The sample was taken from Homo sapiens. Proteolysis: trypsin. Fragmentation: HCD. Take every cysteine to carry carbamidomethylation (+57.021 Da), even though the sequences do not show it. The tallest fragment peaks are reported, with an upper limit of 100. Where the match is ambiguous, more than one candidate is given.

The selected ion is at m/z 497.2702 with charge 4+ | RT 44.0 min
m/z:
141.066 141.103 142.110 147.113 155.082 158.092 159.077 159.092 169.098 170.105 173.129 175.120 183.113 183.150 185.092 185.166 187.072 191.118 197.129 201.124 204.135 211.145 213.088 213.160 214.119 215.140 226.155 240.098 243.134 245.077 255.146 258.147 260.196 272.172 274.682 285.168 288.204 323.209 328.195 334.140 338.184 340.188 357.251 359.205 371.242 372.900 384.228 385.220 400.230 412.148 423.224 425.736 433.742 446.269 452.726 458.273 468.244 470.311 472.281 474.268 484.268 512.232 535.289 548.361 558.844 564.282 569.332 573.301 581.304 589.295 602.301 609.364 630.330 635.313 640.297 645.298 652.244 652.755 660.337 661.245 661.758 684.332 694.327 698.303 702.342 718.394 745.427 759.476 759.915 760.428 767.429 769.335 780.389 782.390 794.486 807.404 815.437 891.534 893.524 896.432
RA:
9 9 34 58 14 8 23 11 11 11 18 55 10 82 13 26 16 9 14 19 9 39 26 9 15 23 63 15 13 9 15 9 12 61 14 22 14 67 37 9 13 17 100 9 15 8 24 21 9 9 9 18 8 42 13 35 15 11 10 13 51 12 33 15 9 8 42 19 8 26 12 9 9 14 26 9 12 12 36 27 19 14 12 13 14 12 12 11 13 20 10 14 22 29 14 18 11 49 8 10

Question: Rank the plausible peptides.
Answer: PLEQGDETPKPPKPDPLK [99%]

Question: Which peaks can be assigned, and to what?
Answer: 147.113 -> y1, 183.150 -> a2, 211.145 -> b2, 260.196 -> y2, 285.168 -> y5(2+), 323.209 -> internal-PKP, 340.188 -> b3, 357.251 -> y3, 372.900 -> y10(3+), 423.224 -> internal-PDPL, 446.269 -> y8(2+), 468.244 -> b4, 472.281 -> y4, 535.289 -> internal-PPKPD, 548.361 -> internal-PKPPK, 558.844 -> y10(2+), 569.332 -> y5, 609.364 -> y11(2+), 640.297 -> b6, 759.915 -> y14(2+), 769.335 -> b7, 794.486 -> y7, 815.437 -> y15-NH3(2+), 891.534 -> y8